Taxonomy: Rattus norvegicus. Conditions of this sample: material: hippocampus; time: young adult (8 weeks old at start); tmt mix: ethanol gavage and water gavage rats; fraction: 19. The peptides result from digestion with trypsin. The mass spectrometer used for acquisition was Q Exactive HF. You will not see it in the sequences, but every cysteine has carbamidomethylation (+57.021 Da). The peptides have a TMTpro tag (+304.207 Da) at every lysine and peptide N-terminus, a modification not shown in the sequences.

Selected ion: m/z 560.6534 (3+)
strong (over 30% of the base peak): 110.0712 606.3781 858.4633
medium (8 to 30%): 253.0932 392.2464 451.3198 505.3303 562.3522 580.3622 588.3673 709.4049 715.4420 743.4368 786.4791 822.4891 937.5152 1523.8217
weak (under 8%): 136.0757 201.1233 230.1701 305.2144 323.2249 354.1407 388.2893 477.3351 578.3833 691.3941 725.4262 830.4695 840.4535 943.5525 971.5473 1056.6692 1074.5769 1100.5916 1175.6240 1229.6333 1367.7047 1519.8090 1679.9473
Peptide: SITHDIEEK (99%)
Calculated mass: 1678.9387 Da
Intensity explained: 90%
Bond coverage: 8 of 8
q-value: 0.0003
Observed mass: 1678.938 Da
Stretches of unproven order: none
Annotation:
451.3198	y1 +K
580.3622	y2 +E
709.4049	y3 +E
822.4891	y4 +I
937.5152	y5 +D
1074.5769	y6 +H
1175.6240	y7 +T
392.2464	b1 +S
505.3303	b2 +I
606.3781	b3 +T
743.4368	b4 +H
858.4633	b5 +D
971.5473	b6 +I
1100.5916	b7 +E
1229.6333	b8 +E
562.3522	y2-H2O
691.3941	y3-H2O
588.3673	b3-H2O
725.4262	b4-H2O
840.4535	b5-H2O
477.3351	a2
578.3833	a3
715.4420	a4
830.4695	a5
943.5525	a6
1679.9473	p
253.0932	int. HD
354.1407	int. THD
110.0712	imm(H)
305.2144	tag ion